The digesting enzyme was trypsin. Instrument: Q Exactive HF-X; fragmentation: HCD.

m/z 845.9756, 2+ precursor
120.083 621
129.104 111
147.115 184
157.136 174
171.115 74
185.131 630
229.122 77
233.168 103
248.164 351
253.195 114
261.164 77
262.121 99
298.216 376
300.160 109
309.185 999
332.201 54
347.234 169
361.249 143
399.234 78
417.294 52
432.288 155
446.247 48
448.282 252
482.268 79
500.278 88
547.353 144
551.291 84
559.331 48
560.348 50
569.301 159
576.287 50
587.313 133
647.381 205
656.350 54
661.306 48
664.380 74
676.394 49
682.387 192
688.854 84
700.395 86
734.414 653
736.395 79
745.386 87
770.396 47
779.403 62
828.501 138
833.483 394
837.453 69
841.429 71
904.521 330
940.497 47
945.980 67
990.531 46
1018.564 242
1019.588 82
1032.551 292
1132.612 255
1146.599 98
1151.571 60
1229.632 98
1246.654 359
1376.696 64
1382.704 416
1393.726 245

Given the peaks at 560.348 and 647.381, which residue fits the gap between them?
Measured gap 87.033 versus residue mass 87.032: a match to serine (S).

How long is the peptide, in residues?
16 residues.

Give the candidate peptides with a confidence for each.
IAIFNNNAVSSQAITK
Confidence: 99%

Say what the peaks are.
{"120.083": "immonium F", "129.104": "y1-H2O", "147.115": "y1", "157.136": "a2", "171.115": "internal AV", "185.131": "b2", "233.168": "internal IF-CO", "248.164": "y2", "261.164": "internal IF", "262.121": "internal FN", "298.216": "b3", "332.201": "internal AIF", "361.249": "y3", "432.288": "y4", "446.247": "internal AIFN", "559.331": "b5", "560.348": "y5", "647.381": "y6", "656.350": "b6-NH3", "688.854": "y13-NH3 2+", "734.414": "y7", "770.396": "b7-NH3", "833.483": "y8", "837.453": "prec-NH3 2+", "841.429": "b8-NH3", "904.521": "y9", "940.497": "b9-NH3", "1018.564": "y10", "1132.612": "y11", "1229.632": "y12-NH3", "1246.654": "y12", "1376.696": "y13-NH3", "1393.726": "y13"}